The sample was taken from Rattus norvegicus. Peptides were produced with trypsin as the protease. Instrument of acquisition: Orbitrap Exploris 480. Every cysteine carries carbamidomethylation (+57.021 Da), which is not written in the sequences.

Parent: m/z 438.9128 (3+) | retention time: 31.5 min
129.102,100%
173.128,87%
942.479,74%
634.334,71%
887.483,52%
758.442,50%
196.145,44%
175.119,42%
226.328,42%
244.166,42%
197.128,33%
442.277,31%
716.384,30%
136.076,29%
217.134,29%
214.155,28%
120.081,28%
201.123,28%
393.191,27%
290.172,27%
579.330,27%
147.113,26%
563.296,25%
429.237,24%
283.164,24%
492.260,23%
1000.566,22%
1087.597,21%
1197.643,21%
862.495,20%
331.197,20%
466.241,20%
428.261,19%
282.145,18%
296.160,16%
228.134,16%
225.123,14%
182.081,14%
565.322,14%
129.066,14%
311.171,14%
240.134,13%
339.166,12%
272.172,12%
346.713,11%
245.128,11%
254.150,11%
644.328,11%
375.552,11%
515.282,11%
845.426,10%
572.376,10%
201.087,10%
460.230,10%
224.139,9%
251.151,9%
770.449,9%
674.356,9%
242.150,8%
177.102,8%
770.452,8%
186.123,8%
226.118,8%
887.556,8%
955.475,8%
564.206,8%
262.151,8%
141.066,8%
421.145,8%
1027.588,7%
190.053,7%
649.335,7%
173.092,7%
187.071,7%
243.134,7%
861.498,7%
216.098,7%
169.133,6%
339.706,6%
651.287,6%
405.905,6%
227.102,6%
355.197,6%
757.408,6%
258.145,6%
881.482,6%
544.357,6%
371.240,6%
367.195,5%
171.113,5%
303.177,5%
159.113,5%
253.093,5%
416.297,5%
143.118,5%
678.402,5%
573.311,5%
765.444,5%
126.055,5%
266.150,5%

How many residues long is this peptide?
Residues: 12.

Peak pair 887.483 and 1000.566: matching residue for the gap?
The interval measures 113.083 and matches leucine or isoleucine (L/I), residue mass 113.084.

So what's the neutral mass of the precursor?
That works out to 1313.717 Da: (m/z − 1.00728) × 3.

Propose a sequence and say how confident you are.
VQSLEGEKLSPK
Probability correct: 0.99

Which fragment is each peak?
129.102: y1-H2O | 147.113: y1 | 228.134: b2 | 244.166: y2 | 331.197: y3 | 572.376: y5 | 758.442: y7 | 887.483: y8 | 1000.566: y9 | 1087.597: y10 | 1197.643: y11-H2O
Likely co-fragmented peptide: KPFPEHLYQR (3+), giving 175.119: y1 | 303.177: y2 | 466.241: y3 | 716.384: y5 | 845.426: y6 | 942.479: y7